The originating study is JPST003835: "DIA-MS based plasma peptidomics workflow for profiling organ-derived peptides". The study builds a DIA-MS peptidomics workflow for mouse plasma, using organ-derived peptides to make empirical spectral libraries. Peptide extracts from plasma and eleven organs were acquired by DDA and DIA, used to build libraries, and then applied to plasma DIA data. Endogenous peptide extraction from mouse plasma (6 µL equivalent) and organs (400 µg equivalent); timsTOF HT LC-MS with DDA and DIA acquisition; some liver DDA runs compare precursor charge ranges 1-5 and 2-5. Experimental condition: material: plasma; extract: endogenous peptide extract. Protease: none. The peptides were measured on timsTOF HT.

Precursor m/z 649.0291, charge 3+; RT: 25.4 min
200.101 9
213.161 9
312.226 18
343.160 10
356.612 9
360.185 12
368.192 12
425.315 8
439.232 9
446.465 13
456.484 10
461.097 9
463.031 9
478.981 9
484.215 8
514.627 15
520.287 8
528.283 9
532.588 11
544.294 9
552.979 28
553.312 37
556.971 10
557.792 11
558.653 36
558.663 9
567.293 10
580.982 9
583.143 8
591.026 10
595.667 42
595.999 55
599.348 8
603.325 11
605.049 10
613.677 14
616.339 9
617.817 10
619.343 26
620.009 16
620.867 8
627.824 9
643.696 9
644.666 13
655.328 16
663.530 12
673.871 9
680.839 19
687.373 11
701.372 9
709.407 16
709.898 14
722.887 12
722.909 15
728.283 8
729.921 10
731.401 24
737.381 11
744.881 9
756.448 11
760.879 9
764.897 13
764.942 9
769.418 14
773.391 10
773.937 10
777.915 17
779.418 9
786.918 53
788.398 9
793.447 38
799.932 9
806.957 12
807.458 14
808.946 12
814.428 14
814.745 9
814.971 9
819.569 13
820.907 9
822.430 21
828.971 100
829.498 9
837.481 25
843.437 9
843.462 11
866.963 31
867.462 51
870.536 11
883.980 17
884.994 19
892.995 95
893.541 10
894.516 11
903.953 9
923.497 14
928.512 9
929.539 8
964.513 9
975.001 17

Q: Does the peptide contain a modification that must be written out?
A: None to report.

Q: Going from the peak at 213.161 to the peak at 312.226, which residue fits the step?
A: gap=99.065; residue=valine (V); residue mass=99.068

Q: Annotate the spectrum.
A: 360.185 y(4) | 528.283 y(6) | 760.879 y(15)++ | 866.963 y(17)++ | 923.497 y(18)++ | 213.161 b(2) | 312.226 b(3) | 425.315 b(4) | 756.448 b(7) | 709.407 b(13)++ | 793.447 b(15)++ | 828.971 b(16)++ | 892.995 b(17)++ | 928.512 b(18)++ | 343.160 y(4)-NH3 | 655.328 y(13)-NH3++ | 883.980 b(17)-H2O++ | 368.192 PAAQ internal | 439.232 PAAQA internal | 867.462 y(17)++ M+1

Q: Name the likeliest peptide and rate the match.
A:
- VIVLGHHLGKDFTPAAQAA - almost certain, 99%

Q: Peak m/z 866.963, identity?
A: The peak at m/z 866.963 comes from y(17)++, that is, the last 17 residues (VLGHHLGKDFTPAAQAA), charge 2+.